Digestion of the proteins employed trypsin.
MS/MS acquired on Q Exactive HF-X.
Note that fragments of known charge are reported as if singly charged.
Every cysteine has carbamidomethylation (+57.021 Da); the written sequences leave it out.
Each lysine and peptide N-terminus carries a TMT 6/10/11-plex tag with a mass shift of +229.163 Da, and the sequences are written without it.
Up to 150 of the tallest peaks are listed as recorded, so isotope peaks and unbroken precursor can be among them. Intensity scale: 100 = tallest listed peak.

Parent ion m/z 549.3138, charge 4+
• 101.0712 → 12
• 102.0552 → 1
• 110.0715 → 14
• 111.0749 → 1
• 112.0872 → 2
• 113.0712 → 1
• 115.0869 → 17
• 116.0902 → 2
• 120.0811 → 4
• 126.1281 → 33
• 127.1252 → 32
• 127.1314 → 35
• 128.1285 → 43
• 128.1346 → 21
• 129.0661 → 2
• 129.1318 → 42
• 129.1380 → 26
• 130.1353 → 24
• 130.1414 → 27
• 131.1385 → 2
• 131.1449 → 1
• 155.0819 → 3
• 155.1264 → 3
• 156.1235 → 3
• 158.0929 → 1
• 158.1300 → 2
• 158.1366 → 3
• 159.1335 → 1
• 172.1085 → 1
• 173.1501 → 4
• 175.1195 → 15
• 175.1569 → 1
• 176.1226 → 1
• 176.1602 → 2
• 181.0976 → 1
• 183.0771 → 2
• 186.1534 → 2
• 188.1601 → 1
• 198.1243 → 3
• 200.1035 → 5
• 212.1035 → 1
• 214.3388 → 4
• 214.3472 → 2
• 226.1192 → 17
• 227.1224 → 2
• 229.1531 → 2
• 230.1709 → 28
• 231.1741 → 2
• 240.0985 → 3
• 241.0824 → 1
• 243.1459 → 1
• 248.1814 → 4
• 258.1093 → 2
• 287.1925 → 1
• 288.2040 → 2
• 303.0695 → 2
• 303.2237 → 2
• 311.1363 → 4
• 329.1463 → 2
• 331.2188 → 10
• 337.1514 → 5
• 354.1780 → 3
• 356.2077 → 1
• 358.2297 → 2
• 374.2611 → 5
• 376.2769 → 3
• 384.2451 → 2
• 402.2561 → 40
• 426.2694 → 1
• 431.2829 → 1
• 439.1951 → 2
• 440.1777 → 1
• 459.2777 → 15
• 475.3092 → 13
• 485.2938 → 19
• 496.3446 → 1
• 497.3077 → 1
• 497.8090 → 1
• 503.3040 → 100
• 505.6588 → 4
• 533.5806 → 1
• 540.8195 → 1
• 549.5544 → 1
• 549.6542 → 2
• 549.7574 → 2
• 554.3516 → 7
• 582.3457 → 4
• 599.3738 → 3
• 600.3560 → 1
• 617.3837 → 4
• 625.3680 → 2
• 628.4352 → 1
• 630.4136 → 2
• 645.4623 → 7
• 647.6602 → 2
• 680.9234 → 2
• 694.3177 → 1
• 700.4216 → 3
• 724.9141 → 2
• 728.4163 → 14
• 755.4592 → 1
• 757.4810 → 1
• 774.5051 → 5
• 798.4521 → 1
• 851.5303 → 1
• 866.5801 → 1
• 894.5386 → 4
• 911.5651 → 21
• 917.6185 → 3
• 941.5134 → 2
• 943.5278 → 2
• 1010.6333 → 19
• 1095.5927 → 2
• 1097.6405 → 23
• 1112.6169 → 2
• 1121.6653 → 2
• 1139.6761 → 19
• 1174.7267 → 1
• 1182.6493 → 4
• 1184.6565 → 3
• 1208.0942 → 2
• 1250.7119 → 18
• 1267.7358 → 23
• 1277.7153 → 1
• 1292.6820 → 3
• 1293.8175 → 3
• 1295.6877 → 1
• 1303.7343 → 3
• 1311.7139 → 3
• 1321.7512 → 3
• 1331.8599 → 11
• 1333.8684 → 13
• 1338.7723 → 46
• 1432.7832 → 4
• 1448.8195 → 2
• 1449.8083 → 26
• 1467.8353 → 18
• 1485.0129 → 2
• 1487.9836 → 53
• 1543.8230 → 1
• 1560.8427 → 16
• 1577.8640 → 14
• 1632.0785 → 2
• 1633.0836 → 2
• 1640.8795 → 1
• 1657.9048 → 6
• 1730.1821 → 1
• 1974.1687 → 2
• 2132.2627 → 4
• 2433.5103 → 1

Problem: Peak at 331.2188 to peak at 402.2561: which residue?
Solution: The two peaks differ by 71.0373; this matches alanine (A), residue mass 71.0371.

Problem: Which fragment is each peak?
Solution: 503.3040 b3, 1338.7723 y9, 128.1285 tag reporter, 129.1318 tag reporter, 402.2561 b2, 127.1314 tag reporter, 126.1281 tag reporter, 127.1252 tag reporter, 230.1709 intact tag, 130.1414 tag reporter, 129.1380 tag reporter, 1449.8083 y10-NH3, 130.1353 tag reporter, 1267.7358 y8, 128.1346 tag reporter, 911.5651 y5, 1010.6333 y6, 485.2938 b3-H2O, 1139.6761 y7, 1250.7119 y8-NH3, 226.1192 int(PQ), 175.1195 y1, 1577.8640 y11-NH3, 728.4163 b5, 110.0715 imm(H), 475.3092 a3, 101.0712 imm(Q), 331.2188 b1, 645.4623 y3, 374.2611 a2, 774.5051 y4, 200.1035 int(QA), 311.1363 int(AQE-H2O), 894.5386 y5-NH3, 582.3457 b4-H2O, 700.4216 a5, 354.1780 int(PQQ), 1321.7512 y9-NH3, 198.1243 int(PQ-CO), 240.0985 int(QE-H2O), 329.1463 int(AQE), 227.1224 int(PQ) M+1, 231.1741 intact tag M+1, 1121.6653 y7-H2O, 258.1093 int(QE), 131.1385 tag reporter, 112.0872 imm(R-NH3), 303.2237 a1, 625.3680 y8-H2O²⁺, 384.2451 b2-H2O, 724.9141 y10-H2O²⁺, 288.2040 y2, 1448.8195 y10-H2O, 172.1085 int(QA-CO), 158.0929 y1-NH3, 102.0552 imm(E), 757.4810 y4-NH3, 131.1449 tag reporter, 628.4352 y3-NH3, 600.3560 b4, 111.0749 imm(H) M+1, 176.1226 y1 M+1, 497.8090 y6-NH3²⁺ M+1, 497.3077 y6-NH3²⁺

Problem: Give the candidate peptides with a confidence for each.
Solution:
#1 TATPQQAQEVHEKLR 99%

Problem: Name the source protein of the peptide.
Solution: Triosephosphate isomerase (TPI1, P60174), residues 176 to 190.

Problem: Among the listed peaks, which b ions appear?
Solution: b1, b2, b3, b4 and b5.